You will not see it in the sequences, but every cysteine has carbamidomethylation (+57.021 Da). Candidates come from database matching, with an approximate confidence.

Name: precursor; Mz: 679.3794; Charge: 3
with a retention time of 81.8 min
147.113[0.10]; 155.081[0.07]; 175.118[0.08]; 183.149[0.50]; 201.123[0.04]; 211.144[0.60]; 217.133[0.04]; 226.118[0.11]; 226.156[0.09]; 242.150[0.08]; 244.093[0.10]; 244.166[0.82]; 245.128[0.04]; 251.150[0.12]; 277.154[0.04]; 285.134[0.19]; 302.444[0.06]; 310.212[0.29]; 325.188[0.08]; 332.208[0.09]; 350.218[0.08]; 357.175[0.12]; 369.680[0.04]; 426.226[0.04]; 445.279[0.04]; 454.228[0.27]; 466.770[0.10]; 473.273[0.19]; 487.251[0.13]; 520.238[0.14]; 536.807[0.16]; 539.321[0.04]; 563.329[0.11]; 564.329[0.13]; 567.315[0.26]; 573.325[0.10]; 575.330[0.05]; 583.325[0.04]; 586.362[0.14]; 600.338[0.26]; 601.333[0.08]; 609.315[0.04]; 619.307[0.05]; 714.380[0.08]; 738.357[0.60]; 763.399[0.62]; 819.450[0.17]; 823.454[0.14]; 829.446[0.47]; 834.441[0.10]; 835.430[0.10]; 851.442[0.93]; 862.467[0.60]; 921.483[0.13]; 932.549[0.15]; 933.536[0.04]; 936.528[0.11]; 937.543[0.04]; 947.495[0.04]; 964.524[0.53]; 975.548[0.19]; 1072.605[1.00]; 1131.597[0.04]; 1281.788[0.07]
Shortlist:
- FHPLNELIPLVYIQDPK	0.99
Bonds covered: 12 of 16; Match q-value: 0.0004; From protein: Alpha-2-macroglobulin (A2M, P01023); Residues: 155-171; Taxon: Homo sapiens; Neutral mass: 2035.116 Da; Peptide ends: one end was not made by the enzyme; Stretches of unproven order: F1-H2, P3-N5, Q14-D15
What each peak is: [(147.113, "y1"), (183.149, "internal-PL-CO"), (211.144, "internal-PL"), (226.156, "y2-H2O"), (242.150, "internal-IQ"), (244.093, "internal-NE"), (244.166, "y2"), (277.154, "internal-YI"), (285.134, "b2"), (310.212, "internal-PLV"), (325.188, "internal-PLN"), (357.175, "internal-LNE"), (369.680, "b6^2"), (426.226, "b7^2"), (454.228, "internal-PLNE"), (473.273, "internal-PLVY"), (487.251, "y4"), (520.238, "internal-YIQD"), (536.807, "y9^2"), (567.315, "internal-PLNEL"), (586.362, "internal-PLVYI"), (600.338, "y5"), (609.315, "b5"), (738.357, "b6"), (763.399, "y6"), (851.442, "b7"), (862.467, "y7"), (936.528, "a8"), (947.495, "b8-NH3"), (964.524, "b8"), (975.548, "y8"), (1072.605, "y9")]

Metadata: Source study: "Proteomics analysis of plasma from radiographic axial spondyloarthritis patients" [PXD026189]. The sample was taken from Homo sapiens. Sample details: material: depleted plasma; treatment: adalimumab; clinical group: axial spondyloarthritis, non-responder. Proteins were digested with trypsin. Analysis was carried out on Q Exactive HF.